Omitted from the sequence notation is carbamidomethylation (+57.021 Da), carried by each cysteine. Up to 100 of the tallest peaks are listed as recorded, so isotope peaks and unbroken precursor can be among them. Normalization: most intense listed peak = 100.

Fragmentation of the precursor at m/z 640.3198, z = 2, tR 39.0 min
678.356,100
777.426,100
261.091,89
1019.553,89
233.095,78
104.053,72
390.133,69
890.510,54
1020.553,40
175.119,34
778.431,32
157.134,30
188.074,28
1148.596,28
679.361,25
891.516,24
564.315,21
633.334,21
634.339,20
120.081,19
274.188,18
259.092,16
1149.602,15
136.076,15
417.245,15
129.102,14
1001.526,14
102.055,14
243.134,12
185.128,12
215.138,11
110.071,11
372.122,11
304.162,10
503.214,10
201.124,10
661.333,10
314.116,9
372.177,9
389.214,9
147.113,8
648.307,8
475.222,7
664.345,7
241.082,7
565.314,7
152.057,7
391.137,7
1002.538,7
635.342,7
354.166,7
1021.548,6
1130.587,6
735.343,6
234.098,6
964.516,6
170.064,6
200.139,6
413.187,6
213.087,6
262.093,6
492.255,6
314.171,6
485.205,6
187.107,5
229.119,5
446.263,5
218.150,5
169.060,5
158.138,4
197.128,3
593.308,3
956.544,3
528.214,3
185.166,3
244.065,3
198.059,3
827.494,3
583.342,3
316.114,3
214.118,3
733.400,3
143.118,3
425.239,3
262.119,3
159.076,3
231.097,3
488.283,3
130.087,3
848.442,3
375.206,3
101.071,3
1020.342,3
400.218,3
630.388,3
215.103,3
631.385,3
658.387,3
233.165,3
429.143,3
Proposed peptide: MEELVNFIER
Chance of being right: 0.99
Next best: -
Mods: none
Monoisotopic mass: 1278.6278 Da
Mass error: -2.2 ppm
Matched intensity: 73%
What each peak is:
* 102.055 = immonium E
* 104.053 = immonium M
* 120.081 = immonium F
* 175.119 = y1
* 214.118 = internal-VN
* 215.138 = internal-EL-CO
* 231.097 = internal-EE-CO
* 233.095 = a2
* 234.098 = a2 isotope
* 241.082 = internal-EE-H2O
* 243.134 = internal-EL
* 259.092 = internal-EE
* 261.091 = b2
* 262.093 = b2 isotope
* 262.119 = internal-NF
* 304.162 = y2
* 354.166 = internal-EEL-H2O
* 372.122 = b3-H2O
* 372.177 = internal-EEL
* 375.206 = internal-NFI
* 389.214 = y6 2+
* 390.133 = b3
* 391.137 = b3 isotope
* 400.218 = y3-NH3
* 417.245 = y3
* 475.222 = a4
* 485.205 = b4-H2O
* 503.214 = b4
* 564.315 = y4
* 565.314 = y4 isotope
* 661.333 = y5-NH3
* 678.356 = y5
* 679.361 = y5 isotope
* 777.426 = y6
* 778.431 = y6 isotope
* 890.510 = y7
* 891.516 = y7 isotope
* 1019.553 = y8
* 1020.553 = y8 isotope
* 1021.548 = y8 2nd isotope
* 1130.587 = y9-H2O
* 1148.596 = y9
* 1149.602 = y9 isotope

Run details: The specimen is from Homo sapiens. Recorded for this sample: run type: fraction series; strain: Hep3B; material: cells; health: hepatocellular carcinoma; method: Q Exactive, data-dependent LC-MS/MS; fraction: fraction 5. Ions fragmented via HCD.